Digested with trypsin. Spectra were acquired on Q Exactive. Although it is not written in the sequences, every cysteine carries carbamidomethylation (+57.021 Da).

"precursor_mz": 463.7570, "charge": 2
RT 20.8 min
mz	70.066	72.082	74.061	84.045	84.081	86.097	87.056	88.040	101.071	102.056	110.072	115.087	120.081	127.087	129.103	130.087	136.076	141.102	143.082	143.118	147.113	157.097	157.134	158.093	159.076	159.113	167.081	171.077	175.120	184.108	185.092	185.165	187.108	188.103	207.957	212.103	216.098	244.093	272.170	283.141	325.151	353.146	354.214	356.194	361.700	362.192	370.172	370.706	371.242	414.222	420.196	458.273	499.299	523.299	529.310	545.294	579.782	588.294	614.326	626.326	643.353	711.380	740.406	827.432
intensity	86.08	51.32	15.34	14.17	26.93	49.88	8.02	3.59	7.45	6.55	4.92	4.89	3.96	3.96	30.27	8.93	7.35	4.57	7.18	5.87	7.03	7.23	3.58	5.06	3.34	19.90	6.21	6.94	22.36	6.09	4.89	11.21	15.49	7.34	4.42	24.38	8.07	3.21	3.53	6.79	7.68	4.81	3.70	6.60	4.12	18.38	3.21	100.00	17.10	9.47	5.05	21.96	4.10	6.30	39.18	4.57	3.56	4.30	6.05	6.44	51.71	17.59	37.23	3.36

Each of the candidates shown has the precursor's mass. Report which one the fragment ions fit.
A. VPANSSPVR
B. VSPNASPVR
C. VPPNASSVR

Candidate B: VSPNASPVR. Count the b and y ions that match: 6 for A, 10 for B and 3 for C.

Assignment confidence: confident, 99%
Peak identities: 70.066 = immonium P | 72.082 = immonium V | 87.056 = immonium N | 157.097 = internal SP-CO | 158.093 = y1-NH3 | 159.076 = internal AS | 159.113 = a2 | 167.081 = internal SP-H2O | 175.120 = y1 | 184.108 = internal PN-CO | 185.092 = internal SP | 187.108 = b2 | 212.103 = internal PN | 283.141 = internal PNA | 354.214 = y3-NH3 | 361.700 = y7-H2O 2+ | 362.192 = y7-NH3 2+ | 370.172 = internal SPNA | 370.706 = y7 2+ | 371.242 = y3 | 414.222 = y8 2+ | 458.273 = y4 | 529.310 = y5 | 626.326 = y6-NH3 | 643.353 = y6 | 740.406 = y7 | 827.432 = y8